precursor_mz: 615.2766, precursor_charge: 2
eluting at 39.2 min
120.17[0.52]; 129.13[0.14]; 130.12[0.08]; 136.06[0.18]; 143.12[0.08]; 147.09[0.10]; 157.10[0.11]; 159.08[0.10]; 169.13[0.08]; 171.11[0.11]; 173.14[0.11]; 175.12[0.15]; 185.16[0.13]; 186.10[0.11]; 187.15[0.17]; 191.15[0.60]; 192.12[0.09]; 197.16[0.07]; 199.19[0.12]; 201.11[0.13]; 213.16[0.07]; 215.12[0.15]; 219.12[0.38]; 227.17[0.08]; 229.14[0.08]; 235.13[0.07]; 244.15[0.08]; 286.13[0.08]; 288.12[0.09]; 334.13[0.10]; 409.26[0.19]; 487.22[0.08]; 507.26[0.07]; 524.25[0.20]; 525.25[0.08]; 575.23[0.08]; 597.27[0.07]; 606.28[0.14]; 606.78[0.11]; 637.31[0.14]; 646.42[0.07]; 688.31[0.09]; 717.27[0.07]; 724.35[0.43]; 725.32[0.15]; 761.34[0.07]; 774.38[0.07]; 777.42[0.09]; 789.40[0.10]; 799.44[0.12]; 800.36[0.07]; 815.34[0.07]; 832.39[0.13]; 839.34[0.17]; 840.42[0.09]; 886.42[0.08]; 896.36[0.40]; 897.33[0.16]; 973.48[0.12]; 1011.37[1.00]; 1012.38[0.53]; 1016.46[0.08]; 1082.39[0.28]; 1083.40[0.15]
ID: FADGDSIDSFR (confident)
Modified residues: none | Precursor mass error: +2.1 ppm | Share of listed intensity explained: 58% | Backbone bonds with an ion: 9 of 10 | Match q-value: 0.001 | Observed mass: 1228.539 Da | Order not shown by the fragments: S9-F10
Labelled peaks: 157.10 [y1-H2O+], 175.12 [y1+], 191.15 [a2+], 201.11 [b2-H2O+], 219.12 [b2+], 334.13 [b3+], 409.26 [y3+], 507.26 [y4-NH3+], 524.25 [y4+], 525.25 [y4+ iso1], 575.23 [b6-H2O+], 606.28 [prec-H2O++], 637.31 [y5+], 688.31 [b7-H2O+], 724.35 [y6+], 725.32 [y6+ iso1], 839.34 [y7+], 840.42 [y7+ iso1], 896.36 [y8+], 897.33 [y8+ iso1], 1011.37 [y9+], 1012.38 [y9+ iso1], 1082.39 [y10+], 1083.40 [y10+ iso1]

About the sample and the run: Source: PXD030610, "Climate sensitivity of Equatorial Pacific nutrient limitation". enzyme=trypsin. Mass spectrometer used: Orbitrap Fusion. Expect fragment mass errors of up to 0.5 m/z.